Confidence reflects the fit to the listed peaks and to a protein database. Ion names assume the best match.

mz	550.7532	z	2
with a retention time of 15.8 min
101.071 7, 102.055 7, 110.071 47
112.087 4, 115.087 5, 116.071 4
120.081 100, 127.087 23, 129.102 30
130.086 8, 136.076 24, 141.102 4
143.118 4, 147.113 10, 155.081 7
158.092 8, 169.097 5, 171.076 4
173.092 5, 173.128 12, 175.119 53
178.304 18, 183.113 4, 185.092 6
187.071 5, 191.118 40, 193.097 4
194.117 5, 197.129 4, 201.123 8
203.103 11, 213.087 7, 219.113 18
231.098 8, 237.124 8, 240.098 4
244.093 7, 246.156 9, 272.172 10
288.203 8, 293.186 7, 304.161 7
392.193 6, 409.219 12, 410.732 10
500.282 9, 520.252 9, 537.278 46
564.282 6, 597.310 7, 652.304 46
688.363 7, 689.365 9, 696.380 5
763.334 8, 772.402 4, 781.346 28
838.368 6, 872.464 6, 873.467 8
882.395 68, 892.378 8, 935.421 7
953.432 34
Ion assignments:
y1 175.12
y2 246.16
y3 409.22
y4 537.28
y5 652.30
y6 781.35
y7 882.40
y8 953.43
b2 219.11
y1-NH3 158.09
y3-NH3 392.19
y4-NH3 520.25
y6-H2O 763.33
y8-H2O 935.42
a2 191.12
internal AT-H2O 155.08
internal AT 173.09
internal TE-CO 203.10
internal TE-H2O 213.09
internal TE 231.10
internal DQ 244.09
Q immonium 101.07
E immonium 102.06
R-NH3 immonium 112.09
F immonium 120.08
Y immonium 136.08
Leading candidate: FATEDQYAR [99%]
Formula: C48H69N13O17
Theoretical neutral mass: 1099.4934 Da
Intensity explained: 63%
Cleavages seen: 8 of 8
Species: Scylla paramamosain
Residues whose order the peaks leave open: none

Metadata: The sample originates from Scylla paramamosain. Protease used: trypsin. The instrument was Orbitrap Fusion Lumos, and the fragmentation method was HCD.